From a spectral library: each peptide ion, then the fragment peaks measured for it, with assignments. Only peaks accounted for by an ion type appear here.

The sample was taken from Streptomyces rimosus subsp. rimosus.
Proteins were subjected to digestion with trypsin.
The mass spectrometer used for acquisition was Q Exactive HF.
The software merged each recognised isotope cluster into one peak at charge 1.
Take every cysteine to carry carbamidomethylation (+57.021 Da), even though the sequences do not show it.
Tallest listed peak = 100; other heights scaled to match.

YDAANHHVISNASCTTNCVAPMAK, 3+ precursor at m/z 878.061
(218.150 : 18) y2
(229.101 : 6) int. PM
(279.098 : 11) b2
(300.138 : 11) int. APM
(350.137 : 9) b3
(446.244 : 100) y4
(517.282 : 39) y5
(616.350 : 14) y6
(672.272 : 7) b6
(776.380 : 20) y7
(781.344 : 6) a7
(809.334 : 34) b7
(880.407 : 17) a8
(890.421 : 30) y8
(908.403 : 52) b8
(991.474 : 32) y9
(993.493 : 6) a9
(1021.489 : 44) b9
(1090.509 : 11) b10-H2O
(1092.520 : 32) y10
(1108.523 : 14) b10
(1204.551 : 17) b11-H2O
(1222.561 : 36) b11
(1252.552 : 21) y11
(1265.610 : 7) a12
(1275.583 : 9) b12-H2O
(1293.601 : 47) b12
(1339.583 : 23) y12
(1362.618 : 28) b13-H2O
(1380.635 : 24) b13
(1522.656 : 8) b14-H2O
(1856.796 : 7) b17
(2016.836 : 7) b18
Certainty: 99%

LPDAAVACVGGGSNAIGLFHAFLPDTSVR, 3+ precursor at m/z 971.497
(213.087 : 18) int. PD
(284.126 : 35) int. PDA
(326.170 : 24) b3
(355.163 : 61) int. PDAA
(397.212 : 18) b4
(440.252 : 24) a5
(454.230 : 38) int. PDAAV
(462.269 : 50) y4
(468.247 : 46) b5
(525.268 : 20) int. PDAAVA
(539.320 : 23) a6
(567.315 : 27) b6
(674.347 : 80) y6
(934.500 : 57) y8
(1005.539 : 66) y9
(1142.598 : 83) y10
(1258.653 : 21) y25(2+)
(1289.667 : 58) y11
(1340.631 : 28) b15
(1342.663 : 27) y27-H2O(2+)
(1459.772 : 84) y13
(1572.858 : 22) y14
(1573.856 : 33) y14 13C
(1959.012 : 24) y19
(2016.035 : 82) y20
(2115.101 : 35) y21
(2275.133 : 55) y22
(2346.171 : 100) y23
(2445.242 : 40) y24
Certainty: 99%

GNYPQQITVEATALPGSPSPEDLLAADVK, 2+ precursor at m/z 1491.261
(226.119 : 5) int. PQ
(354.178 : 13) int. PQQ
(467.262 : 11) int. PQQI
(503.284 : 5) y5
(568.308 : 3) int. PQQIT
(616.368 : 3) y6
(688.304 : 4) b6
(729.452 : 8) y7
(784.361 : 5) b7-NH3
(796.420 : 4) y16-NH3(2+)
(801.389 : 9) b7
(983.489 : 6) b9-H2O
(1001.507 : 5) b9
(1070.575 : 8) y10
(1254.659 : 18) y12
(1341.688 : 5) y13
(1355.655 : 5) b13-H2O
(1398.712 : 6) y14
(1468.749 : 3) b14-H2O
(1477.757 : 4) y15-H2O
(1486.750 : 4) b14
(1495.765 : 100) y15
(1608.850 : 13) y16
(1679.884 : 9) y17
(1780.937 : 9) y18
(1851.972 : 8) y19
(1981.032 : 6) y20
(2181.139 : 10) y22
Certainty: 99%

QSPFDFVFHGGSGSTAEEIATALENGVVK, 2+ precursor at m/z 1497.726
(246.181 : 16) y2
(360.156 : 28) int. PFD
(402.272 : 23) y4
(516.315 : 40) y5
(557.236 : 14) b5-H2O
(558.220 : 32) b5-NH3
(645.358 : 29) y6
(705.288 : 26) b6-NH3
(758.444 : 31) y7
(804.359 : 21) b7-NH3
(829.480 : 28) y8
(930.527 : 24) y9
(1001.566 : 40) y10
(1088.489 : 27) b9-NH3
(1105.513 : 25) b9
(1145.512 : 14) b10-NH3
(1688.864 : 17) y17
(1734.742 : 15) b17-NH3
(1775.899 : 14) y18
(1832.922 : 25) y19
(1863.788 : 32) b18-NH3
(1889.947 : 94) y20
(1976.879 : 23) b19-NH3
(2027.004 : 22) y21
(2047.918 : 21) b20-NH3
(2174.077 : 49) y22
(2219.006 : 24) b22-H2O
(2273.143 : 15) y23
(2332.085 : 19) b23-H2O
(2420.210 : 44) y24
(2632.182 : 18) b26-H2O
(2994.455 : 100) parent
Certainty: 99%